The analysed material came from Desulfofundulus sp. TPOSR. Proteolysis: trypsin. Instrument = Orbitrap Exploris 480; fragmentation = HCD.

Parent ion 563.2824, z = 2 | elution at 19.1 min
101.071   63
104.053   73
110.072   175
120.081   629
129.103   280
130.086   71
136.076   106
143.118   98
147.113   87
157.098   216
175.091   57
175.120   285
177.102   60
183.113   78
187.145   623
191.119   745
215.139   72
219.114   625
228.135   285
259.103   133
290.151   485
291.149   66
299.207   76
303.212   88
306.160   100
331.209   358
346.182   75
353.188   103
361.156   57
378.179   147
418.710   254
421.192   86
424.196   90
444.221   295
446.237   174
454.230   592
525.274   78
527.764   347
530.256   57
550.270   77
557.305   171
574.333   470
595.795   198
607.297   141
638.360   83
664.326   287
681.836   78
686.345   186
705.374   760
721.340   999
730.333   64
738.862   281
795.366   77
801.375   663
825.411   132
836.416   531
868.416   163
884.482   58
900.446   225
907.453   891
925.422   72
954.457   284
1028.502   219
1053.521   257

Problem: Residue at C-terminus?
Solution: R = arginine.

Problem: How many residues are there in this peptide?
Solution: 10 residues long.

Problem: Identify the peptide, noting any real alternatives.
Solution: {"AFAMMKDGVR": "99%"}

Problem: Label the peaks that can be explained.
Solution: 104.053 Imm-M | 120.081 Imm-F | 129.103 internal-GV-28 | 157.098 internal-GV | 175.120 y1 | 191.119 a2 | 219.114 b2 | 290.151 b3 | 331.209 y3 | 353.188 y6^2 | 418.710 y7^2 | 421.192 b4 | 446.237 y4 | 454.230 y8^2 | 527.764 y9^2 | 557.305 y5-17 | 574.333 y5 | 705.374 y6 | 836.416 y7 | 907.453 y8

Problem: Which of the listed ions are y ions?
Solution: y1, y3, y4, y5, y6, y7, y8 and y9.

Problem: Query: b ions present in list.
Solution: b2, b3 and b4.